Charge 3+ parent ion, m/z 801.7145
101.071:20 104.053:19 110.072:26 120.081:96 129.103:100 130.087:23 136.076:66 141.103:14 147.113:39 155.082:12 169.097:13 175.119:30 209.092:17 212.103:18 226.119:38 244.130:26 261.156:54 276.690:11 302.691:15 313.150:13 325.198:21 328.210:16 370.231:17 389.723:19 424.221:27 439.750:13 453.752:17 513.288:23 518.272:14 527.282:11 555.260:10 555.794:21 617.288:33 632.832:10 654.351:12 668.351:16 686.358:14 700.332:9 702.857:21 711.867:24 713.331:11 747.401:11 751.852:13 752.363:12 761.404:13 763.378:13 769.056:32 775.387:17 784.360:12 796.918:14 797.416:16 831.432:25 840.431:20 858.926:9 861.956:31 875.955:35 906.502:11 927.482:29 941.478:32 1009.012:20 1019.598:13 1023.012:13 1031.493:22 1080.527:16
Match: RGRPLS[Phospho]EQFGPGASVASAMYNK [confident, 99%]
Modified residues: phosphorylation on S6
Chemical formula: C100H160N31O34PS
Theoretical neutral mass: 2402.1202 Da
Precursor error: +0.6 ppm
Backbone bonds with an ion: 8 of 21
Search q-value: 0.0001
Source protein: M protein, serotype 2.1 (NCU08962, Q7S7F2)
Protein positions: 506-527
Species: Neurospora crassa
Observed mass: 2402.122 Da
Peak assignments:
- y1-H2O, 129.103
- Imm-F, 120.081
- Imm-Y, 136.076
- y2, 261.156
- y1, 147.113
- PGA internal, 226.119
- b18-H3PO4(2+), 875.955
- precursor-H3PO4(3+), 769.056
- b19-H3PO4(2+), 941.478
- y3, 424.221
- y2-NH3, 244.130
- b14-H3PO4(2+), 711.867
- y1-NH3, 130.087
- b10-H3PO4(2+), 555.794
- b6-H3PO4(2+), 325.198
- Imm-Q, 101.071
- b17-H3PO4(2+), 840.431
- Imm-M, 104.053
- b7-H3PO4(2+), 389.723
- GPG internal, 212.103
- b8-H3PO4(2+), 453.752
- b3, 370.231
- y11-H2O, 1080.527
- b13-H3PO4(2+), 668.351
- b16-H3PO4(2+) M+1, 797.416
- b16-H3PO4(2+), 796.918
- b15-H3PO4(2+), 761.404
- b14-H2O(2+), 751.852
- b20-H3PO4(2+), 1023.012
- PGAS internal, 313.150
- y7, 784.360
- GP internal, 155.082
- y6, 713.331
- b9-H3PO4(2+), 527.282
- y4, 555.260
- b12-H3PO4(2+), 632.832
- y14(2+), 700.332

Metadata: Sample species: Neurospora crassa. The study asks how Neurospora crassa changes protein phosphorylation in the first minutes after sensing plant cell wall-related sugars. Sucrose-grown wild-type mycelium was starved briefly, then shifted for 2 min to D-galacturonic acid plus L-rhamnose, D-glucose, D-xylose, cellobiose or glucomannodextrins, or kept for 1 h without carbon, with 4 biological replicates. Global proteome and IMAC-enriched phosphoproteome were measured label-free. Recorded for this sample: strain: FGSC 2489; genotype: wild type; medium: Vogel's salts, pre-grown on 2% sucrose; treatment: D-xylose; dose: 2 mM; time: 2 minute; extract: IMAC phosphopeptide enrichment. The digest was prepared with trypsin. Measured on Q Exactive.